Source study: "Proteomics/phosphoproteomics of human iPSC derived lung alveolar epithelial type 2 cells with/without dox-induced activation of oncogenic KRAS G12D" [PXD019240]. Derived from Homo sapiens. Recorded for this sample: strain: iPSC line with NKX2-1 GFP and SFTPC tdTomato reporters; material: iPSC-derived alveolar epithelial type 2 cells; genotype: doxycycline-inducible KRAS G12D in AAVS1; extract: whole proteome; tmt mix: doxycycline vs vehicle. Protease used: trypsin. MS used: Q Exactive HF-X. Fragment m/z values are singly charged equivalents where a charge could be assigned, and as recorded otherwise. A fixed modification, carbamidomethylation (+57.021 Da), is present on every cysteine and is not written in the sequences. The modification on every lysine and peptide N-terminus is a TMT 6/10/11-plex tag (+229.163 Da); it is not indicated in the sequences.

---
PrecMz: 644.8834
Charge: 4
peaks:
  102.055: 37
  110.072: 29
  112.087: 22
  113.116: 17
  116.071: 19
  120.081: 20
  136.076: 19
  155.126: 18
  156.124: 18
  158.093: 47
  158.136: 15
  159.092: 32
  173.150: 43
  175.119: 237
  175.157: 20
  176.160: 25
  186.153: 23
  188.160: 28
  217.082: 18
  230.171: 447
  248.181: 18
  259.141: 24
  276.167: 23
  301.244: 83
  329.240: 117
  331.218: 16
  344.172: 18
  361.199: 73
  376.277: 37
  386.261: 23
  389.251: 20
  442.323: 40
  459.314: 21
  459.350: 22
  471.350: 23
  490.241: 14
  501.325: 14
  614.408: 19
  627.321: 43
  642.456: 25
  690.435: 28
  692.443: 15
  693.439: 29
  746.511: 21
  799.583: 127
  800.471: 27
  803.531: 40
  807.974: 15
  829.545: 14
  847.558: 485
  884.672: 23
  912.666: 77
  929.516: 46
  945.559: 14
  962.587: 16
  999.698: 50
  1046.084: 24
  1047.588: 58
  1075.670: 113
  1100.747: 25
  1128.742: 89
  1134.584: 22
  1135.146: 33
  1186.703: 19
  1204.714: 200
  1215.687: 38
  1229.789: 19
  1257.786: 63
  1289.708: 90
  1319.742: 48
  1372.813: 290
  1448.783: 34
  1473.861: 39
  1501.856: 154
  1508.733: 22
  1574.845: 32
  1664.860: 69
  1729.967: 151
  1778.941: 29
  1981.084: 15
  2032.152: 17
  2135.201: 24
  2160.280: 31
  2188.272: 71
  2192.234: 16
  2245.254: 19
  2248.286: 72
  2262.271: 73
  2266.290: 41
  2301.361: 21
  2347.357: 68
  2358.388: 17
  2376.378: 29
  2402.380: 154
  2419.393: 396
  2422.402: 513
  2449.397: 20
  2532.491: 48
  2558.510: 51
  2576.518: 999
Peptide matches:
1. VLKISEEDELDTKLTR [99%]
Modifications: only the fixed ones | Calculated mass: 2575.5041 Da | Backbone bonds with an ion: 15 of 15 | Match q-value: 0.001 | From protein: Astrocytic phosphoprotein PEA-15 (PEA15, Q15121) | Residues: 86-101 | Taxon: Homo sapiens | Measured neutral mass: 2575.504 Da
Fragment ions:
| m/z | ion |
|---|---|
| 102.06 | immonium E |
| 112.09 | immonium R-NH3 |
| 158.09 | y1-NH3 |
| 175.12 | y1 |
| 217.08 | internal SE |
| 230.17 | whole tag |
| 259.14 | y2-NH3 |
| 276.17 | y2 |
| 301.24 | a1 |
| 329.24 | b1 |
| 389.25 | y3 |
| 442.32 | b2 |
| 459.31 | internal TK |
| 471.35 | internal LK |
| 746.51 | y4 |
| 799.58 | b3 |
| 807.97 | b10^2 |
| 829.55 | y5-H2O |
| 847.56 | y5 |
| 884.67 | a4 |
| 912.67 | b4 |
| 945.56 | y6-NH3 |
| 962.59 | y6 |
| 999.70 | b5 |
| 1075.67 | y7 |
| 1100.75 | a6 |
| 1128.74 | b6 |
| 1186.70 | y8-H2O |
| 1204.71 | y8 |
| 1229.79 | a7 |
| 1257.79 | b7 |
| 1319.74 | y9 |
| 1372.81 | b8 |
| 1448.78 | y10 |
| 1473.86 | a9 |
| 1501.86 | b9 |
| 1664.86 | y12 |
| 1729.97 | b11 |
| 2135.20 | y14 |
| 2160.28 | a13 |
| 2188.27 | b13 |
| 2248.29 | y15 |
| 2301.36 | b14 |
| 2576.52 | precursor |